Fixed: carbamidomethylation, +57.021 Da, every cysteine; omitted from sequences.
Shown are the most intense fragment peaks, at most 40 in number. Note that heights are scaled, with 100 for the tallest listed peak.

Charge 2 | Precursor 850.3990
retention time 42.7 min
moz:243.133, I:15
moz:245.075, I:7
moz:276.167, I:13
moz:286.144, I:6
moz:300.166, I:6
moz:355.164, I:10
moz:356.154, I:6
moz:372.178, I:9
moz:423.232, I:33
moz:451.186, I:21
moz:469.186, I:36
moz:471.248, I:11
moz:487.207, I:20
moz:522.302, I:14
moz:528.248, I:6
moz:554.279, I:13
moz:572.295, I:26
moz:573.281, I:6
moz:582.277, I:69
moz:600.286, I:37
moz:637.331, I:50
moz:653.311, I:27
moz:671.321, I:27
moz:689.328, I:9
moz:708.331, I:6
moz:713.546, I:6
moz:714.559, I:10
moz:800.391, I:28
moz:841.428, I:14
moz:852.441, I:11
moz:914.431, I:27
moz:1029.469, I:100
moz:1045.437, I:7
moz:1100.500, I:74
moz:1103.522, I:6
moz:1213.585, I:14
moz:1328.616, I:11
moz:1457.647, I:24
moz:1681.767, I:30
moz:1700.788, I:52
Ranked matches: {"ELEDLADNYDVFTR": "99%"}
Modifications: none; Elemental formula: C74H110N18O28; Calculated monoisotopic mass: 1698.7737 Da; Share of listed intensity explained: 74%; Protein: Alkyl hydroperoxide reductase C (CCNA_03012, A0A0H3CDP2); Protein positions: 50-63; Protein's organism: Caulobacter vibrioides; Measured neutral mass: 1698.783 Da
Annotation:
243.133	b2
245.075	internal ED
276.167	y2
372.178	b3
423.232	y3
469.186	b4-18
487.207	b4
522.302	y4
572.295	a5
582.277	b5-18
600.286	b5
637.331	y5
653.311	b6-18
671.321	b6
800.391	y6
914.431	y7
1029.469	y8
1045.437	b9-18
1100.500	y9
1213.585	y10
1328.616	y11
1457.647	y12

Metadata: The biological source of the sample is Caulobacter vibrioides NA1000. Proteins were cut into peptides with trypsin. Data acquired on timsTOF Pro.